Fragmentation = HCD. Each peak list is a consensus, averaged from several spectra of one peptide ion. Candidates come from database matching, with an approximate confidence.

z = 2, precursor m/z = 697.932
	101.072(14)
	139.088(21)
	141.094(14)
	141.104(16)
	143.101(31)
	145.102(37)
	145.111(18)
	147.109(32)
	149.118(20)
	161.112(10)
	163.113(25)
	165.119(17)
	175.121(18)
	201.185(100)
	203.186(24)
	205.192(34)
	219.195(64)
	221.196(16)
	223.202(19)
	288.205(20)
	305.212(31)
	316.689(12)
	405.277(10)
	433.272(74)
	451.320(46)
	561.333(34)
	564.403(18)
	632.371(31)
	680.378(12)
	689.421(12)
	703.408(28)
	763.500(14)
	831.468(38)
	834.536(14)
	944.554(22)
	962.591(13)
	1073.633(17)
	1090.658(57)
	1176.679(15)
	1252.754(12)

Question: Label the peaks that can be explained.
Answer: {"101.07": "imm(Q)", "305.21": "cleaved tag", "405.28": "a1", "433.27": "b1", "451.32": "y1", "561.33": "b2", "564.40": "y2", "632.37": "b3", "689.42": "prec-NH3^2", "703.41": "b4", "763.50": "y4", "831.47": "b5", "834.54": "y5", "944.55": "b6", "962.59": "y6"}

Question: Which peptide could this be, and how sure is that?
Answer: (+304.21)-QQAAQLK(+304.21) (very strong, 99%)

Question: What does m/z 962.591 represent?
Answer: m/z 962.591 is identified as y6, representing the last 6 residues (QAAQLK), charge 1+.